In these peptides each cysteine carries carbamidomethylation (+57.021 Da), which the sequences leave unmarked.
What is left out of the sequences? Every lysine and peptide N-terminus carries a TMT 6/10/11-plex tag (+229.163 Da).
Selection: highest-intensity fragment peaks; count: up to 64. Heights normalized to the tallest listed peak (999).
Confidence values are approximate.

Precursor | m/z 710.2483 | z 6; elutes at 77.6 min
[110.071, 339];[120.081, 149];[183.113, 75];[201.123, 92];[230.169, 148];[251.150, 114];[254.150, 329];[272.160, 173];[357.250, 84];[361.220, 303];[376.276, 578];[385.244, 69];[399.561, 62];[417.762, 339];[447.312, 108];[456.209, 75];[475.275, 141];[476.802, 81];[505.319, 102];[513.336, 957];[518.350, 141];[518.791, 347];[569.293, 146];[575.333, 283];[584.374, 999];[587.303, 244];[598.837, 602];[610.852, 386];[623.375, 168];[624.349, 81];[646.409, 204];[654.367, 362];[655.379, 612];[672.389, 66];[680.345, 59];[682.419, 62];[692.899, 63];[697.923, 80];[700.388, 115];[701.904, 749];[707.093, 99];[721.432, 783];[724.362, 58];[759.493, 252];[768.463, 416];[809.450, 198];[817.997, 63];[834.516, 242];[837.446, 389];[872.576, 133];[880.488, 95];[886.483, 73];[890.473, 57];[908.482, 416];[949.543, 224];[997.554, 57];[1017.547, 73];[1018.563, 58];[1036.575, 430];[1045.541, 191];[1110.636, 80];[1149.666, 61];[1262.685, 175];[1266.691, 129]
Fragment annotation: 376.276 [y1 +K] | 447.312 [y2 +A] | 518.350 [y3 +A] | 646.409 [y4 +Q] | 759.493 [y5 +I] | 872.576 [y6 +L] | 505.319 [y7^2+ +H] | 707.093 [y16^3+] | 476.802 [b4^2+] | 361.220 [b5^3+ +E] | 598.837 [b6^2+ +D] | 399.561 [b6^3+] | 655.379 [b7^2+ +L] | 768.463 [b9^2+ +LL] | 817.997 [b10^2+ +V] | 110.071 [immonium H] | 230.169 [cleaved tag]
Best candidate: KLHDEDLLLVEGMSVPKDEAVGALHLIQAAK
ID confidence: 90%
Other candidates: none found
Precursor mass error: +0.8 ppm | Explained intensity: 29% | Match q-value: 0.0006 | Organism: Mus musculus | Observed mass: 4255.446 Da | Order taken from the database: K1-D4, E11-V15, P16-L24

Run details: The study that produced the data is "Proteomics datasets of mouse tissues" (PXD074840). The sample material stems from Mus musculus. Experimental condition: strain: C57BL/6N; sex: male and female mixed in TMT set. The peptides come from proteins digested with trypsin. Acquisition details: instrument Orbitrap Exploris 240, fragmentation HCD.